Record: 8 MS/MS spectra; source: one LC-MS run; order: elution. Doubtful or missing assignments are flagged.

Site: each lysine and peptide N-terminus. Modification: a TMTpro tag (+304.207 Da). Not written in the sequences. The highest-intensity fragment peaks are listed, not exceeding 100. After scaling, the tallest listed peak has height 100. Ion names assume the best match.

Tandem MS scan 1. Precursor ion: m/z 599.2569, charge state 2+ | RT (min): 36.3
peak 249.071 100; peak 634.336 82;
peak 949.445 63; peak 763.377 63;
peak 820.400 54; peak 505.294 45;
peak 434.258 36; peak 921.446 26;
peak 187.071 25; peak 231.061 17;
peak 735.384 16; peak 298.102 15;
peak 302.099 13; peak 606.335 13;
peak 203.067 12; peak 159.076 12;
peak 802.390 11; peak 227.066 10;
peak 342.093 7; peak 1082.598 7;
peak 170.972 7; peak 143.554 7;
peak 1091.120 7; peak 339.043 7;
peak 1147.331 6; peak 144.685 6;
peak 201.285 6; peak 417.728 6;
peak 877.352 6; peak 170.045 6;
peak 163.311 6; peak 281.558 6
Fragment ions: 249.071 = y2+, 634.336 = b3+, 949.445 = b6+, 763.377 = b4+, 820.400 = b5+, 505.294 = b2+, 434.258 = b1+, 921.446 = a6+, 187.071 = int(EG), 231.061 = y2-H2O+, 735.384 = a4+, 302.099 = int(GED), 606.335 = a3+, 159.076 = int(EG-CO), 802.390 = b5-H2O+
Best match: EAEEGEDD (prob. 99%)

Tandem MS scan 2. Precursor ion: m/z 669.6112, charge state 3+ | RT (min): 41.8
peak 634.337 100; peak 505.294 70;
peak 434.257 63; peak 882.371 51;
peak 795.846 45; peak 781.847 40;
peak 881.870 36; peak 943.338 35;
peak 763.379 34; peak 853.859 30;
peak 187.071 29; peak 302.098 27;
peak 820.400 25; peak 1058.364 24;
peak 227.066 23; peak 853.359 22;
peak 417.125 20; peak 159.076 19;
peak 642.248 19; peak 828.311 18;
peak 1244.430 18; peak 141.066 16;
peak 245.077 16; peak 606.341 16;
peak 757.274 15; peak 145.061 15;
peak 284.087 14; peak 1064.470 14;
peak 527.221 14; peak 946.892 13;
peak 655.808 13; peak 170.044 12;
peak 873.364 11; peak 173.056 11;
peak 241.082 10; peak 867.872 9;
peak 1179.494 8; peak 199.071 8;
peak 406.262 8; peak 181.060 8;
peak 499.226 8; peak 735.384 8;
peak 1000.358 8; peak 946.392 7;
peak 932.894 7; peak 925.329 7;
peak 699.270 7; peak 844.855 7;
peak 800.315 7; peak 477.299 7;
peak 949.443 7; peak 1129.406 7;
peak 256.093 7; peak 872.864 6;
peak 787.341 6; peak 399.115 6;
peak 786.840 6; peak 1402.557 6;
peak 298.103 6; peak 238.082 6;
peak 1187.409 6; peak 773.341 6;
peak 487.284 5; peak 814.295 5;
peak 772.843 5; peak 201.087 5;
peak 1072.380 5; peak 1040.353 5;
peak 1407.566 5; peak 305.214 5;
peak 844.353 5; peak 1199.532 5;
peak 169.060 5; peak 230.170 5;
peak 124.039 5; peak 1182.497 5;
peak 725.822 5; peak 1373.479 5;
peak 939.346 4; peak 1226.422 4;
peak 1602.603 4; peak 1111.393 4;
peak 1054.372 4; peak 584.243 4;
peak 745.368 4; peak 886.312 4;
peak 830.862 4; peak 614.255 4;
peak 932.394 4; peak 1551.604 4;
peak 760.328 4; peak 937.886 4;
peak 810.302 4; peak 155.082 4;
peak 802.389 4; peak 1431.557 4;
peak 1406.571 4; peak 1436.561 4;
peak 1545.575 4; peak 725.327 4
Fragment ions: none
Best match: no confident match

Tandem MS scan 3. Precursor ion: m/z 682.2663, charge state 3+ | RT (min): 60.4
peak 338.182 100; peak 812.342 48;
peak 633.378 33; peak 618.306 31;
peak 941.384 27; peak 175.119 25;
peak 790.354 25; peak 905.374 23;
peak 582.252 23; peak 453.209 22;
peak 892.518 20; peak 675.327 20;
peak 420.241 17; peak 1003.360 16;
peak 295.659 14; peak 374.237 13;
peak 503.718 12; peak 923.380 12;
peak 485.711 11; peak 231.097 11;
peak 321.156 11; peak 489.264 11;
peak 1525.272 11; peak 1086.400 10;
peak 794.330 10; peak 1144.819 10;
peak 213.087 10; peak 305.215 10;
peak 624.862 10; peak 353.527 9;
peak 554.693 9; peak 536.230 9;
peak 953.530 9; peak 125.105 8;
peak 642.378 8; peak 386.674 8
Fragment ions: 338.182 = y2+, 812.342 = y6+, 618.306 = b3-H3PO4+, 941.384 = y7+, 175.119 = y1+, 790.354 = b5-H3PO4+, 905.374 = b6-H3PO4+, 582.252 = y4+, 453.209 = y3+, 675.327 = b4-H3PO4+, 420.241 = b1+, 1003.360 = b6+, 923.380 = y7-H2O+, 231.097 = int(TE), 321.156 = y2-NH3+, 489.264 = b2-H3PO4+, 1086.400 = b7-H2O+, 794.330 = y6-H2O+, 213.087 = int(TE-H2O), 305.215 = cleaved tag
Best match: DS[Phospho]EGDDTEETEDYR (prob. 99%)

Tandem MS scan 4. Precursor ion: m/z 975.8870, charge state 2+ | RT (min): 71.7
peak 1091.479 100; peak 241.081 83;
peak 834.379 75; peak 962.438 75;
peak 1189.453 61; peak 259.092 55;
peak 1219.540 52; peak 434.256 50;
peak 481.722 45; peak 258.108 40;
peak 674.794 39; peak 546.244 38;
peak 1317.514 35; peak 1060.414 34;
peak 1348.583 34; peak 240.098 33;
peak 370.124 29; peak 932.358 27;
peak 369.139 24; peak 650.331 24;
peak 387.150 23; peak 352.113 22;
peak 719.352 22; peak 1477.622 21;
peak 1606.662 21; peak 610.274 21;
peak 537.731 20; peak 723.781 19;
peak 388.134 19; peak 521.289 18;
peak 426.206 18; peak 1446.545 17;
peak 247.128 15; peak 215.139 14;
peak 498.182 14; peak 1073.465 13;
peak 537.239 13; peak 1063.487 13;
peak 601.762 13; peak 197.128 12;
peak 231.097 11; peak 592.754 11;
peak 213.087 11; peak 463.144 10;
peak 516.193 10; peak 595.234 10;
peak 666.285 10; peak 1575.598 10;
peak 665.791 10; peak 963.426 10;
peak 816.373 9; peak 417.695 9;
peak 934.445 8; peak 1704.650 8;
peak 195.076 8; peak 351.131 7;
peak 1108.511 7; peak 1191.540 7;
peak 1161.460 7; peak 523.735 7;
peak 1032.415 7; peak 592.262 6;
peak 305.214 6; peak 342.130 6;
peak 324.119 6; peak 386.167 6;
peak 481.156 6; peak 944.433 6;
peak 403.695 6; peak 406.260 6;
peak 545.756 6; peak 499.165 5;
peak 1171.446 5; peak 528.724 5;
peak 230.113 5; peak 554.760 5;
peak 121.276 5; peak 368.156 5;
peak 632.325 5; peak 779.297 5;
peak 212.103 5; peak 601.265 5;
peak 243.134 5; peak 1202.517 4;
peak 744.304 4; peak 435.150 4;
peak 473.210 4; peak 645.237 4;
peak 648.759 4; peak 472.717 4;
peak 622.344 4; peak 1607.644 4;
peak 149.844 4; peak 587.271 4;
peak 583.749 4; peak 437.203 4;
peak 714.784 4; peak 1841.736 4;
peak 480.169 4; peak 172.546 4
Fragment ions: 1091.479 = b7-H3PO4+, 241.081 = int(EE-H2O), 834.379 = b5-H3PO4+, 962.438 = b6-H3PO4+, 1189.453 = b7+, 259.092 = int(EE), 1219.540 = b8-H3PO4+, 434.256 = b1+, 258.108 = int(QE), 1317.514 = b8+, 1060.414 = b6+, 1348.583 = b9-H3PO4+, 240.098 = int(QE-H2O), 370.124 = int(EEE-H2O), 932.358 = b5+, 369.139 = int(EQE-H2O), 650.331 = b3+, 387.150 = int(EQE), 719.352 = b4-H3PO4+, 1477.622 = b10-H3PO4+, 1606.662 = b11-H3PO4+, 388.134 = int(EEE), 521.289 = b2+, 1446.545 = b9+, 247.128 = y2+, 215.139 = int(EI-CO), 231.097 = int(EE-CO), 516.193 = int(EQEE), 1575.598 = b10+, 1704.650 = b11+, 1161.460 = a7+, 1032.415 = a6+, 305.214 = cleaved tag, 386.167 = int(QEQ), 406.260 = a1+, 1171.446 = b7-H2O+, 230.113 = int(QE-CO), 368.156 = int(QEQ-H2O), 632.325 = b3-H2O+, 243.134 = int(EI), 744.304 = y6-H2O+
Best match: ESES[Phospho]DQEQEEEID (prob. 99%)

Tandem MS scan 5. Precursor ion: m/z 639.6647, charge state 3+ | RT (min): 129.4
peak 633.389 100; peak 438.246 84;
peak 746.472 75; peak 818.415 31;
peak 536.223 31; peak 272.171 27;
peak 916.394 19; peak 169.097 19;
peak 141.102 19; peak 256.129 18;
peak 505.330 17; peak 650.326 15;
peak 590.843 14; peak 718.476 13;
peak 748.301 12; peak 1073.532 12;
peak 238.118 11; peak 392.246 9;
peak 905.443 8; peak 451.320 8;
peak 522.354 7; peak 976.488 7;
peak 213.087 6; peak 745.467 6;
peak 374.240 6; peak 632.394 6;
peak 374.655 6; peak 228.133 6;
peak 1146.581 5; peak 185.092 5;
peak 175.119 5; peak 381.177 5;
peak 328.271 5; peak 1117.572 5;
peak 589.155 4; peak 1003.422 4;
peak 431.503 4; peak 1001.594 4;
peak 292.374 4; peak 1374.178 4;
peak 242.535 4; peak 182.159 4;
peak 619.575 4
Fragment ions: 633.389 = b3+, 438.246 = y4-H3PO4+, 746.472 = b4+, 818.415 = y8-H3PO4+, 536.223 = y4+, 272.171 = y2+, 916.394 = y8+, 169.097 = int(PA), 141.102 = int(PA-CO), 256.129 = int(PAS), 505.330 = b2+, 650.326 = y6-H3PO4+, 718.476 = a4+, 748.301 = y6+, 1073.532 = y11-H3PO4+, 238.118 = int(PAS-H2O), 392.246 = b1+, 905.443 = y9-H3PO4+, 976.488 = y10-H3PO4+, 213.087 = int(PD), 374.655 = y6++, 185.092 = int(SP), 175.119 = y1+, 381.177 = int(PAPD), 1003.422 = y9+, 1001.594 = b7+
Best match: SLQLPASPAPDPS[Phospho]PR (prob. 99%)

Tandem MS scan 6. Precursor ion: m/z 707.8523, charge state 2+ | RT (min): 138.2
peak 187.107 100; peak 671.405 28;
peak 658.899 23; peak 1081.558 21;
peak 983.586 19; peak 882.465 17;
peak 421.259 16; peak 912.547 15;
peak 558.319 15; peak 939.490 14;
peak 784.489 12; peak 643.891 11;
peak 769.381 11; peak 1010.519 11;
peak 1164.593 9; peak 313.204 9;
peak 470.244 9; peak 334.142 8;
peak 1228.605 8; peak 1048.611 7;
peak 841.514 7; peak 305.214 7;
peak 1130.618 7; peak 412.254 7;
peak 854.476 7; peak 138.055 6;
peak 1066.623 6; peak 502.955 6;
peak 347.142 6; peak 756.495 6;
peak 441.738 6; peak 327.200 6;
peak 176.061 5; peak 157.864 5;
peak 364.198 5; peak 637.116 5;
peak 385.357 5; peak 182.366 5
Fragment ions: 187.107 = y2+, 671.405 = b4-H3PO4+, 1081.558 = b8+, 983.586 = b8-H3PO4+, 882.465 = b5+, 912.547 = b7-H3PO4+, 558.319 = b3-H3PO4+, 939.490 = b6+, 784.489 = b5-H3PO4+, 769.381 = b4+, 1010.519 = b7+, 1164.593 = b9-CH4SO+, 334.142 = y3+, 1228.605 = b9+, 841.514 = b6-H3PO4+, 305.214 = cleaved tag, 1130.618 = b9-H3PO4+
Best match: PSS[Phospho]LLGAAM[Oxidation]PA (prob. 50%); else PS[Phospho]SLLGAAM[Oxidation]PA (prob. 50%)
Positional isomers that this scan does not fully resolve.

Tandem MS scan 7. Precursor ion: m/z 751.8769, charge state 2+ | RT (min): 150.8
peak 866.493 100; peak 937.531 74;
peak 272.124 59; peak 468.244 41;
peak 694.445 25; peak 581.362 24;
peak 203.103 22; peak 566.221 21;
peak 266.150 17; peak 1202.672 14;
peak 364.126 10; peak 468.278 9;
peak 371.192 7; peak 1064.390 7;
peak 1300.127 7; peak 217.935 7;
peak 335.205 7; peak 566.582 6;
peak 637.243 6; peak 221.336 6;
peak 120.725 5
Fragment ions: 866.493 = b5+, 937.531 = b6+, 272.124 = y3-H3PO4+, 468.244 = y5-H3PO4+, 694.445 = b3+, 581.362 = b2+, 203.103 = y2+, 566.221 = y5+, 1202.672 = b9-H3PO4+, 364.126 = int(PVS[Phospho]), 468.278 = b1+, 371.192 = y4-H3PO4+
Best match: YLLGDAPVS[Phospho]PS (prob. 99%)

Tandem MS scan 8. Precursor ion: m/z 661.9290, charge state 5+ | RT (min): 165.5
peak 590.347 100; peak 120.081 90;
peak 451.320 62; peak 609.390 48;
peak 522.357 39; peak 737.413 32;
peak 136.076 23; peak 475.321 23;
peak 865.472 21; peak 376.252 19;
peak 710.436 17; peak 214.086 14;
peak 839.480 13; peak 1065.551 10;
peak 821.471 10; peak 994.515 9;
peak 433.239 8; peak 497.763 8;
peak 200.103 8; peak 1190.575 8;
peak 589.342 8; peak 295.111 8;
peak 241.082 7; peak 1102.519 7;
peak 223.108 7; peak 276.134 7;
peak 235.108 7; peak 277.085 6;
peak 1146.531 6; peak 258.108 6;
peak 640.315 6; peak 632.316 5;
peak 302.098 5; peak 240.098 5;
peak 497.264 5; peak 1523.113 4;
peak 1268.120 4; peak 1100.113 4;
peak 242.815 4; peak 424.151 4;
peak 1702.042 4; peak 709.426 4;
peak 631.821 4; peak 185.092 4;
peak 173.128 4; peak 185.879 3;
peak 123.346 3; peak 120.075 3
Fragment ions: 590.347 = b3+, 120.081 = F immonium, 451.320 = y1+, 609.390 = y3+, 522.357 = y2+, 737.413 = b4+, 136.076 = Y immonium, 475.321 = b2+, 865.472 = b5+, 376.252 = b1+, 710.436 = y4+, 839.480 = y5+, 1065.551 = b7+, 821.471 = y5-H2O+, 994.515 = b6+, 200.103 = int(AQ), 295.111 = int(FM[Oxidation]), 276.134 = int(FQ), 235.108 = int(YA), 277.085 = int(M[Oxidation]E), 258.108 = int(QE), 302.098 = int(ADD), 240.098 = int(QE-H2O), 424.151 = int(FM[Oxidation]E)
Best match: AVDFQEAQSYADDNSLLFM[Oxidation]ETSAK with an M+1 precursor (prob. 90%); else AVDFQEAQSYADDN[Deamidated]SLLFM[Oxidation]ETSAK (prob. 5%)
Either deamidation, or the instrument picked a heavier isotope.

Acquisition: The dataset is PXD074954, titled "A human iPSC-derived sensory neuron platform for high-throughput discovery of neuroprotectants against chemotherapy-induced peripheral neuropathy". The sample material stems from Homo sapiens. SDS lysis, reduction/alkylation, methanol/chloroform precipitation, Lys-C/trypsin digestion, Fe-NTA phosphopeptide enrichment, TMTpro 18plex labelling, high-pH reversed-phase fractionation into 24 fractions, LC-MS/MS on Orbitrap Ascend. Experimental condition: run type: fraction series; extract: Fe-NTA phosphopeptide enrichment; fraction: 1. Protein cleavage by trypsin. These are HCD spectra acquired on Orbitrap Ascend.